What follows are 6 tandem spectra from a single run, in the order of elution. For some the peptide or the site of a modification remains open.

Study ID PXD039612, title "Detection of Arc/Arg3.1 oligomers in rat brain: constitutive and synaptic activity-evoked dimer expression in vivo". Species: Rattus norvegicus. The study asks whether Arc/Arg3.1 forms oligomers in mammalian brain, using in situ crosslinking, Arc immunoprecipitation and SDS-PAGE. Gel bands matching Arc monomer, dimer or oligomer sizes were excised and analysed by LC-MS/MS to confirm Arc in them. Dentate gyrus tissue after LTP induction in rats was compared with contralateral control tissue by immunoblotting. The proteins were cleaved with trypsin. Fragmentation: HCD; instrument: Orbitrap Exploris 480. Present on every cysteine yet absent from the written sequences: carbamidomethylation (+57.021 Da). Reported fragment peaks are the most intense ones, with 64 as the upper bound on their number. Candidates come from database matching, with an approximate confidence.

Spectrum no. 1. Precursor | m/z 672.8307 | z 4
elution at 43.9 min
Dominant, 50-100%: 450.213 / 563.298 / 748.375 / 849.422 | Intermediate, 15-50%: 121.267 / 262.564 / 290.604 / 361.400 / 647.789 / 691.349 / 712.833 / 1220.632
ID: SQHQTKEEQSQITSQVTGQIGW(+31.99)R
Est. probability: 40%
Measured neutral mass: 2687.294 Da
Marked peaks:
450.213 → y3
563.298 → y4
691.349 → y5
748.375 → y6
849.422 → y7
712.833 → b12++
647.789 → b11-NH3++

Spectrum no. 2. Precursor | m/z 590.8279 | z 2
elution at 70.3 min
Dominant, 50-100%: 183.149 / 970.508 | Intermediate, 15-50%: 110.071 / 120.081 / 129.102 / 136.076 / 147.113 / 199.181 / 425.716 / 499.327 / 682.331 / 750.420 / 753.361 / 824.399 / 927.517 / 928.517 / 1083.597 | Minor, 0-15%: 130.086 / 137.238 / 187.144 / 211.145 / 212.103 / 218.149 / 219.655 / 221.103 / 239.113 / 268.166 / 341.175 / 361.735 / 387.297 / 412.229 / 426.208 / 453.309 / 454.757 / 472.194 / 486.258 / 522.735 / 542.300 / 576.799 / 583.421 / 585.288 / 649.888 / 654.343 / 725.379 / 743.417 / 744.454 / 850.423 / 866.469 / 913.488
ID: PIGYNHPALAK
Est. probability: 99%
Formula: C55H85N15O14
Explained intensity: 58%
Organism: Rattus norvegicus
Measured neutral mass: 1179.641 Da
Order taken from the database: N5-H6, P7-A8
Marked peaks:
147.113 → y1
218.149 → y2
499.327 → y5
750.420 → y7
913.488 → y8
970.508 → y9
1083.597 → y10
542.300 → y10++
211.145 → b2
268.166 → b3
682.331 → b6
850.423 → b8
425.716 → b8++
129.102 → y1-H2O
130.086 → y1-NH3
183.149 → a2
472.194 → internal GYNH
110.071 → immonium H
136.076 → immonium Y

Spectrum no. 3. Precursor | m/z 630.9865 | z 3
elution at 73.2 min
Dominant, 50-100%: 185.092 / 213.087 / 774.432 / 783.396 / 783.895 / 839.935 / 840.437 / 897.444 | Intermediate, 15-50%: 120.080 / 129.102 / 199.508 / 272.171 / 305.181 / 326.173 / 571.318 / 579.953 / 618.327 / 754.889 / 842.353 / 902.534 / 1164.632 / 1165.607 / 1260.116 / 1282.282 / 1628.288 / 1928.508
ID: PDLGSQEDFKDLLQSAK
Est. probability: 99%
Formula: C82H131N21O30
Explained intensity: 75%
Organism: Rattus norvegicus
Measured neutral mass: 1889.938 Da
Order taken from the database: S5-E7, D11-Q14, S15-K17
Marked peaks:
305.181 → y3
774.432 → y7
902.534 → y8
1164.632 → y10
754.889 → y13++
783.396 → y14++
839.935 → y15++
897.444 → y16++
213.087 → b2
326.173 → b3
842.353 → b8
129.102 → y1-H2O
185.092 → a2
120.080 → immonium F
783.895 → y14++ isotope
840.437 → y15++ isotope

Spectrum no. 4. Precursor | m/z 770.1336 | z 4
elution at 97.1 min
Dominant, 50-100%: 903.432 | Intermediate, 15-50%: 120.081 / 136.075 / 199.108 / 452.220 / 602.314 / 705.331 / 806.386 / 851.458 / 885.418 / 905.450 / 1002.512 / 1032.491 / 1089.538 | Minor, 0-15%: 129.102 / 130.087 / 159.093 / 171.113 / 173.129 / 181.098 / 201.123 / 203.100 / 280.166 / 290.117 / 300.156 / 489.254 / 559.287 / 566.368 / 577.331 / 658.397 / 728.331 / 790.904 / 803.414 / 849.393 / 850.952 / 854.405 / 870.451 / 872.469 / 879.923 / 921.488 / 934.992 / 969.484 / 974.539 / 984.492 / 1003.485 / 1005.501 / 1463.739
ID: TTPAVLDSDGSYFLYNKLSVPTSEWQR picked at isotope +3
Est. probability: 50%
Competing matches: TTPAVLDSDGSYFLYN(+0.98)KLSVPTSEWQR picked at isotope +2 (confidence 40%)
Measured neutral mass: 3076.505 Da (M+3 peak)
Marked peaks, taking the likeliest candidate:
489.254 → y3
705.331 → y5
806.386 → y6
903.432 → y7
452.220 → y7++
1002.512 → y8
1089.538 → y9
203.100 → b2
300.156 → b3
885.418 → y7-H2O
984.492 → y8-H2O
171.113 → internal AV
173.129 → internal LS-CO
181.098 → internal TP-H2O
199.108 → internal TP
201.123 → internal LS
120.081 → immonium F
136.075 → immonium Y
159.093 → immonium W

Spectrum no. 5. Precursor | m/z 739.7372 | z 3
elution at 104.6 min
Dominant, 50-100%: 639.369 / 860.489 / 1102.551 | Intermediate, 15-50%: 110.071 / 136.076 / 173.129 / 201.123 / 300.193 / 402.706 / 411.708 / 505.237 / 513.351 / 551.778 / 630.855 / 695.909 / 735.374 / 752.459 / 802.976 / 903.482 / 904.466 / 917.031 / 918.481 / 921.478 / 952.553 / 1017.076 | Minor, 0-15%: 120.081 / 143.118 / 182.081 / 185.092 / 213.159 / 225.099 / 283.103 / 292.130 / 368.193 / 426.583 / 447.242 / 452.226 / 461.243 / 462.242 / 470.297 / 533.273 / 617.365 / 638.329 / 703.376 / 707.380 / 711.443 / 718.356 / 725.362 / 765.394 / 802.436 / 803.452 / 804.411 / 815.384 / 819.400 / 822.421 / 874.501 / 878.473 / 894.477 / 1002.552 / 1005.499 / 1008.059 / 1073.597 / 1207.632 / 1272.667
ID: SLVIGLQYAGIPSVNSLHSVY
Est. probability: 99%
Formula: C102H161N25O30
Explained intensity: 29%
Organism: Rattus norvegicus
Measured neutral mass: 2216.190 Da
Order taken from the database: S1-L2, I4-G5, L6-Q7, S13-V14, N15-L17, H18-V20
Marked peaks:
182.081 → y1
505.237 → y4
819.400 → y7
1005.499 → y9
1102.551 → y10
551.778 → y10++
1272.667 → y12
201.123 → b2
300.193 → b3
470.297 → b5
711.443 → b7
874.501 → b8
1002.552 → b10
173.129 → a2
292.130 → internal YAG
452.226 → internal NSLH
110.071 → immonium H
136.076 → immonium Y

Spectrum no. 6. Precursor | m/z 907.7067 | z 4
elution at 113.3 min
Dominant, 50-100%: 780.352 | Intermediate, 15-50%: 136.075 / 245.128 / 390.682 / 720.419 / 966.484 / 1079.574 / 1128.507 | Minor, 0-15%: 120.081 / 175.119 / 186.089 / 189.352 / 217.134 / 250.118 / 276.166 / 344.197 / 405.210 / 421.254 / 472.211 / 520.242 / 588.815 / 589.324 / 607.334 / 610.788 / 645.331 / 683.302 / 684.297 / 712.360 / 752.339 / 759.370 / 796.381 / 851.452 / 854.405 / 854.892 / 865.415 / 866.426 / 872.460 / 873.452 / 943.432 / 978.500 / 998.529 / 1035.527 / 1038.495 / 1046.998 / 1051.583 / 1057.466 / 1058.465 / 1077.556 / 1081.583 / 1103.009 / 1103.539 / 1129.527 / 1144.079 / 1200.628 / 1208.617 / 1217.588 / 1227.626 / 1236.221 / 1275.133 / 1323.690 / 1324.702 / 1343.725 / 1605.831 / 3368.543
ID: AVIHWIMDIPFVLSANLHGGDLVANYPYDETR picked at isotope +1
Est. probability: 45%
Competing matches: AVIHWIMDIPFVLSAN(+0.98)LHGGDLVANYPYDETR (confidence 20%)
Measured neutral mass: 3626.798 Da (M+1 peak)
Marked peaks, taking the likeliest candidate:
175.119 → y1
276.166 → y2
405.210 → y3
520.242 → y4
683.302 → y5
780.352 → y6
390.682 → y6++
472.211 → y7++
1057.466 → y8
1128.507 → y9
421.254 → b4
607.334 → b5
720.419 → b6
851.452 → b7
966.484 → b8
1079.574 → b9
588.815 → b10++
1323.690 → b11
1144.079 → b21++
1200.628 → b22++
1217.588 → y22-NH3++
589.324 → b5-H2O
1077.556 → b20-H2O++
186.089 → internal AN
217.134 → internal PF-CO
245.128 → internal PF
344.197 → internal PFV
120.081 → immonium F
136.075 → immonium Y
1058.465 → y8 isotope
1324.702 → b11 isotope